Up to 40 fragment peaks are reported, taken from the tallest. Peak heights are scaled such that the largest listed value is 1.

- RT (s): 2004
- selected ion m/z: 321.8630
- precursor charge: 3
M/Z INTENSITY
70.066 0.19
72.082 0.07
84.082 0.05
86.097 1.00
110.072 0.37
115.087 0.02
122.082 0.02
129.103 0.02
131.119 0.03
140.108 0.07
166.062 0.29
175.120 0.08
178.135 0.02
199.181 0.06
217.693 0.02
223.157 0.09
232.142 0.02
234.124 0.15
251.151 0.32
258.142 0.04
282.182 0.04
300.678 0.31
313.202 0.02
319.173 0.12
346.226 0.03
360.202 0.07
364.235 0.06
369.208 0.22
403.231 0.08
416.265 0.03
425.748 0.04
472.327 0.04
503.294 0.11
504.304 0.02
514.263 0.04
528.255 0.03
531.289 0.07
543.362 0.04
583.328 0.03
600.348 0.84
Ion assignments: 175.120 y1 +R; 232.142 y2 +G; 319.173 y3 +S; 503.294 y4 +K[+56.0262]; 600.348 y5 +P; 300.678 y5^2; 369.208 y6^2 +H; 425.748 y7^2 +I; 364.235 b3 +LIH; 360.202 y6-H2O^2; 346.226 b3-H2O; 199.181 a2; 223.157 int(IH-CO); 251.151 int(IH); 282.182 int(PK[+56.0262]); 70.066 P immonium; 86.097 L/I immonium; 110.072 H immonium
Peptide call: LIHPK[+56.0262]SGR
Conf.: fairly high
Mods: propionylation on K5
Formula: C43H74N14O11
Calculated mass: 962.5661 Da
Error: +1.1 ppm
Intensity explained: 77%
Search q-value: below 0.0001
Source protein: Adenylate kinase 2, mitochondrial (AK2, P54819)
Location: 143-150
Organism: Homo sapiens
Observed mass: 962.567 Da
Stretches of unproven order: none

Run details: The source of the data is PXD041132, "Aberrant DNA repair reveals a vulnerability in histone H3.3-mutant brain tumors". This one is from Homo sapiens. Sample conditions: strain: U2OS; material: cells (histone gel bands from total extract). Proteins were digested with trypsin. MS/MS on Q Exactive HF, fragmentation by HCD.